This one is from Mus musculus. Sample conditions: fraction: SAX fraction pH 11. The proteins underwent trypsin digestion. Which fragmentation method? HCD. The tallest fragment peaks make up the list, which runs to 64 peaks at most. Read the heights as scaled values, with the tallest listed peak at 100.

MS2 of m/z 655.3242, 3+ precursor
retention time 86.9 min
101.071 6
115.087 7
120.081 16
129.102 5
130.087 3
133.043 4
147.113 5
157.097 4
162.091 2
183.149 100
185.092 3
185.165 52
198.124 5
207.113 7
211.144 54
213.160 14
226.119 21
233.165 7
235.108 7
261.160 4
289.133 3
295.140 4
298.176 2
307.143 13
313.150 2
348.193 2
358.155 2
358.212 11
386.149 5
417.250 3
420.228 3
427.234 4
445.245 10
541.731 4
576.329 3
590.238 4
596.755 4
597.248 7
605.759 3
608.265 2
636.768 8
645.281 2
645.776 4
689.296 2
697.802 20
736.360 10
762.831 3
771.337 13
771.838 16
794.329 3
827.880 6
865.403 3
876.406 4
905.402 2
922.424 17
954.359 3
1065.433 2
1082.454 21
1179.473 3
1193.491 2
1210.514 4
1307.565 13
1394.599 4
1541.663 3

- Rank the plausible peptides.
  VIPLFSPQC(cam)GEC(cam)RIC(cam)K (confidence 0.99)

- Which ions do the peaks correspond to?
  m/z 101.071: Q immonium
m/z 120.081: F immonium
m/z 129.102: y1-H2O
m/z 130.087: y1-NH3
m/z 133.043: C(cam) immonium
m/z 147.113: y1
m/z 157.097: internal-SP-CO
m/z 183.149: internal-IP-CO
m/z 185.092: internal-SP
m/z 185.165: a2
m/z 198.124: internal-PQ-CO
m/z 207.113: internal-FS-CO
m/z 211.144: internal-IP
m/z 213.160: b2
m/z 226.119: internal-PQ
m/z 233.165: internal-LF-CO
m/z 235.108: internal-FS
m/z 261.160: internal-LF
m/z 289.133: y2-H2O
m/z 295.140: internal-SPQ-H2O
m/z 307.143: y2
m/z 313.150: internal-SPQ
m/z 348.193: internal-LFS
m/z 358.212: internal-PLF
m/z 386.149: internal-PQC(cam)
m/z 420.228: y3
m/z 445.245: internal-PLFS
m/z 541.731: y8++
m/z 576.329: y4
m/z 596.755: y9-H2O++
m/z 597.248: y9-NH3++
m/z 605.759: y9++
m/z 645.281: y10-H2O++
m/z 645.776: y10-NH3++
m/z 697.802: y11++
m/z 736.360: y5
m/z 762.831: y12-NH3++
m/z 771.337: y12++
m/z 771.838: y12++ M+1
m/z 827.880: y13++
m/z 865.403: y6
m/z 876.406: y14++
m/z 905.402: y7-NH3
m/z 922.424: y7
m/z 1065.433: y8-NH3
m/z 1082.454: y8
m/z 1193.491: y9-NH3
m/z 1210.514: y9
m/z 1307.565: y10
m/z 1394.599: y11
m/z 1541.663: y12

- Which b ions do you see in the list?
  b2.

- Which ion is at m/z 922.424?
  m/z 922.424 is due to y7, that is, the last 7 residues (GECRICK), charge 1+.

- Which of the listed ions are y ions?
  y1, y2, y3, y4, y5, y6, y7, y8, y9, y10, y11, y12, y13 and y14.